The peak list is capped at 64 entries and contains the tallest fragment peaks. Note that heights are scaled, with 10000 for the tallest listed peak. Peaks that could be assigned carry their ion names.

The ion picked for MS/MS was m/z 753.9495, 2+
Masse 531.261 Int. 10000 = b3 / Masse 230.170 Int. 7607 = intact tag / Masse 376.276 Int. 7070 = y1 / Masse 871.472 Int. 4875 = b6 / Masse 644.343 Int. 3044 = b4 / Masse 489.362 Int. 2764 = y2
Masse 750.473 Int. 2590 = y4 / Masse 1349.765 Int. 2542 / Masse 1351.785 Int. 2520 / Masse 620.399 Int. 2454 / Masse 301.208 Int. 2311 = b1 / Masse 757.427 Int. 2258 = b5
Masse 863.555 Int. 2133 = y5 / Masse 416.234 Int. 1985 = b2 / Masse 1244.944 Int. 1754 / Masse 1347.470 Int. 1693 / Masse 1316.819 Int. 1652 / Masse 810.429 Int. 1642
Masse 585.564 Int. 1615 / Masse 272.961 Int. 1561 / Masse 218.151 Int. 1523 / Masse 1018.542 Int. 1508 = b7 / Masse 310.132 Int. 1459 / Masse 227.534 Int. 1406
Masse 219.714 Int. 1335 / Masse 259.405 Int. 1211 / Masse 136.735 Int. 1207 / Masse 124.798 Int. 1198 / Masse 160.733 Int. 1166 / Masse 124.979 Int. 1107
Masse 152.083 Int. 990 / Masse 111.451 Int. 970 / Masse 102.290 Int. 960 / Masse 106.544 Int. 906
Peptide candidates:
#1 [TMT6plex]-ADDILNFLK[TMT6plex], probability 99%
Chemical formula: C64[13C]8H117N13[15N]2O19 | Mass error: -1.0 ppm | Share of listed intensity explained: 59% | Backbone bonds with an ion: 8 of 8 | Measured neutral mass: 1505.884 Da | Residues the ladder does not order: none

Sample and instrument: Sample source (organism): Canis lupus familiaris. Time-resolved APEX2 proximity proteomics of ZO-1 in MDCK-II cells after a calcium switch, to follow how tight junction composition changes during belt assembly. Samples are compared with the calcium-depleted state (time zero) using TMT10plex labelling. Conditions of this sample: strain: MDCK-II. The digesting enzyme was trypsin. Recorded on Orbitrap Fusion Lumos.